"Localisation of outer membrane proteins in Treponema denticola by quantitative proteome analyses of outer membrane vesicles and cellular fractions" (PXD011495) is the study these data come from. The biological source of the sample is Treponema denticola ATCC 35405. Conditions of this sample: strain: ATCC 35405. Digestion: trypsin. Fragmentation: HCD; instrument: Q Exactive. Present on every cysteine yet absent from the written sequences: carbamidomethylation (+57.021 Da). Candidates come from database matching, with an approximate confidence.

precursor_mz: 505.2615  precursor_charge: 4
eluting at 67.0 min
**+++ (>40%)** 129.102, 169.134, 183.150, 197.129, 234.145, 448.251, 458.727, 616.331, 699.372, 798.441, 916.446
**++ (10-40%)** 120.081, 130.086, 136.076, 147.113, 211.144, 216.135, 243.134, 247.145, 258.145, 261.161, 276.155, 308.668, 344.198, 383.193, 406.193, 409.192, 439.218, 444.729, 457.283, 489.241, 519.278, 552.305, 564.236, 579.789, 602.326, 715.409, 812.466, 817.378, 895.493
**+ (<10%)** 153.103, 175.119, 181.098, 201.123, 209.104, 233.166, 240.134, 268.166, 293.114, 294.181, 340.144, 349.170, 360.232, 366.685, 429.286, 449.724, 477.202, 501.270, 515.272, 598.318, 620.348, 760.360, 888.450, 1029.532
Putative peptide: MAHHSPVGVIELMPIGDSK
Estimated confidence: 0.99
Modified residues: none
Molecular formula: C88H144N24O26S2
Calculated mass: 2017.0125 Da
Precursor error: +2.2 ppm
Share of listed intensity explained: 41%
Bonds covered: 14 of 18
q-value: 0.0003
Protein match: Ornithine cyclodeaminase (arcB, Q73J22)
Location: 48-66
Taxon: Treponema denticola
Precursor neutral mass: 2017.017 Da
Order not fixed by the main ion series: M1-H3, P6-V7, L12-M13
Assigned peaks: y1-H2O 129.102, y1-NH3 130.086, y1 147.113, y2-H2O 216.135, y2 234.145, internal PIG 268.166, y6++ 308.668, b3 340.144, y3 349.170, internal PIGD 383.193, y4 406.193, b8++ 409.192, b9-H2O++ 449.724, b9++ 458.727, b4 477.202, y5-H2O 501.270, b10++ 515.272, y5 519.278, b5 564.236, b11++ 579.789, y6-H2O 598.318, y6 616.331, b7 760.360, b8 817.378, a9 888.450, b9 916.446, b10 1029.532
Probable co-eluting peptide: IPVFLYEK, charge 2, m/z 504.79; its peaks: b2 211.144, y2 276.155, y3 439.218, b4 457.283, y4 552.305, y5 699.372, y6 798.441, y7 895.493